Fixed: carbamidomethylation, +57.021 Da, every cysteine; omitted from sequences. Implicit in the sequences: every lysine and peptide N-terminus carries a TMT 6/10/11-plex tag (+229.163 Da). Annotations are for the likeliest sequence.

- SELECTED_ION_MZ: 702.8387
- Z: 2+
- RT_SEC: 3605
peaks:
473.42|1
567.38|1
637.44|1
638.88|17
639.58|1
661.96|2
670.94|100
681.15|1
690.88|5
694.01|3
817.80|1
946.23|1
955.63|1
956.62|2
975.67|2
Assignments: 694.01 is precursor-H2O^2
Match: DYESLVM(ox)M(ox)R
Confidence: 0.90
Modified residues: oxidation on M7 and oxidation on M8; Molecular formula: C56[13C]4H98N13[15N]O20S2; Calculated mass: 1403.6628 Da; Share of listed intensity explained: 2%; Cleavages seen: 0 of 8; Protein: DnaJ homolog subfamily C member 17 (DNAJC17, Q9NVM6); Position in protein: 272-280; Precursor neutral mass: 1403.663 Da; Order not shown by the fragments: D1-R9

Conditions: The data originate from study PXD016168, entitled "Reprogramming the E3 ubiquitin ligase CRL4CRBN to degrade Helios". The sample under study is from Homo sapiens. Recorded for this sample: run type: fraction series; strain: Jurkat; material: cells; health: T-cell acute lymphoblastic leukemia cell line; time: 4 hours; tmt channels: vehicle (DMSO) x3, ALV1 1 µM, ALV2 1 µM; fraction: 18. Enzymatic digestion was performed using trypsin. The fragmentation method was CID, and the measurements were made on Orbitrap Fusion Lumos. Expect fragment mass errors of up to 0.5 m/z.